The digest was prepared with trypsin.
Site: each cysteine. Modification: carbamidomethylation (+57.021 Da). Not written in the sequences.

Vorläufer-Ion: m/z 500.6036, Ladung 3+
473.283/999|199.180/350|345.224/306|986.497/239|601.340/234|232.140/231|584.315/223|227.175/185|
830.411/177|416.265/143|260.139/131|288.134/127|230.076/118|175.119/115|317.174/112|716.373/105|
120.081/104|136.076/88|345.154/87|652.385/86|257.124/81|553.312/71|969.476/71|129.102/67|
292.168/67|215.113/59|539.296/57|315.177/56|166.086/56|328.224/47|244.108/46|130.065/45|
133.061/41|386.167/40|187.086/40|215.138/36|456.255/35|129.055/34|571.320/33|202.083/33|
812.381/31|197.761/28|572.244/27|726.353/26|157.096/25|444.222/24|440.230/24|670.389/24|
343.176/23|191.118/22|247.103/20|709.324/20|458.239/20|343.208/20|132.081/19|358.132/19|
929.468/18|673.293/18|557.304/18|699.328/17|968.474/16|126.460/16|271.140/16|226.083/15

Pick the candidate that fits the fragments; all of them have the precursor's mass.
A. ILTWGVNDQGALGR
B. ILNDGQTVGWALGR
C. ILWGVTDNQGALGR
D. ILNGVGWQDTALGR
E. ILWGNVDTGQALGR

Answer: A

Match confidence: secure, 99%
Fragment ions:
y1 175.119
y2 232.140
y3 345.224
y4 416.265
y5 473.283
y6 601.340
y7 716.373
y8 830.411
y9 929.468
y10 986.497
b2 227.175
b3 328.224
b5 571.320
b6 670.389
y2-NH3 215.113
y5-NH3 456.255
y6-NH3 584.315
y10-NH3 969.476
b5-H2O 553.312
b6-H2O 652.385
a2 199.180
int. GV-CO 129.102
int. GV 157.096
int. ND-CO 202.083
int. LT 215.138
int. ND 230.076
int. WG 244.108
int. QGA 257.124
int. TW-CO 260.139
int. GVN 271.140
int. TW 288.134
int. WGV 343.176
int. TWG 345.154
int. NDQ 358.132
int. GVND 386.167
int. TWGV 444.222
int. LTWG 458.239